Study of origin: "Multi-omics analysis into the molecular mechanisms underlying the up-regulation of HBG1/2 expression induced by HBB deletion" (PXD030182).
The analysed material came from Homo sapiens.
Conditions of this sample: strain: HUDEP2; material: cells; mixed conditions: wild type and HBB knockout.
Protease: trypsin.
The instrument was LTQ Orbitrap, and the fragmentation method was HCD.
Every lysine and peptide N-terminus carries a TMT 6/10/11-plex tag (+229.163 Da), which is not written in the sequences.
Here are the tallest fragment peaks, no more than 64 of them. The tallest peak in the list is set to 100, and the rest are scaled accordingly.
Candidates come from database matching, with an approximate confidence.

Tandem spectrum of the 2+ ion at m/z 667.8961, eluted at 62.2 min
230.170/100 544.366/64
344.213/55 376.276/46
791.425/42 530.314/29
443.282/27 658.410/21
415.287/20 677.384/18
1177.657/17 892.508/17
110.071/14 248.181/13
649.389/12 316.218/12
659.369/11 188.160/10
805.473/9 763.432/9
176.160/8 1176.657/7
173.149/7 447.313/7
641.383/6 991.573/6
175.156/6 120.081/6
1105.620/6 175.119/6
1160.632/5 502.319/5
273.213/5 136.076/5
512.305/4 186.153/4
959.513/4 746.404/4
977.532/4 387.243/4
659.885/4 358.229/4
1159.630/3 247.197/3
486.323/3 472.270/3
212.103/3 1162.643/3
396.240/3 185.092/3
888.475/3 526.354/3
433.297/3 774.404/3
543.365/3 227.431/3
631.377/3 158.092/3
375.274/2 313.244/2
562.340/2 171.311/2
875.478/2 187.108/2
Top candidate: NVSFNPAK, near certain, 99%
Modifications: only the fixed ones
Elemental formula: C55[13C]8H101N13[15N]2O16
Error: +1.2 ppm
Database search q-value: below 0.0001
Source protein: Mediator of RNA polymerase II transcription subunit 12 (MED12, Q93074)
Location: 61-68
Species: Homo sapiens
Residues the ladder does not order: none
Explained peaks:
120.081  immonium F
187.108  int VS
212.103  int NP
230.170  whole tag
316.218  a1
344.213  b1
376.276  y1
415.287  a2
443.282  b2
447.313  y2
502.319  a3
512.305  b3-H2O
526.354  y3-H2O
530.314  b3
544.366  y3
641.383  y4-NH3
649.389  a4
658.410  y4
677.384  b4
763.432  a5
774.404  b5-NH3
791.425  b5
805.473  y5
875.478  y6-NH3
888.475  b6
892.508  y6
959.513  b7
991.573  y7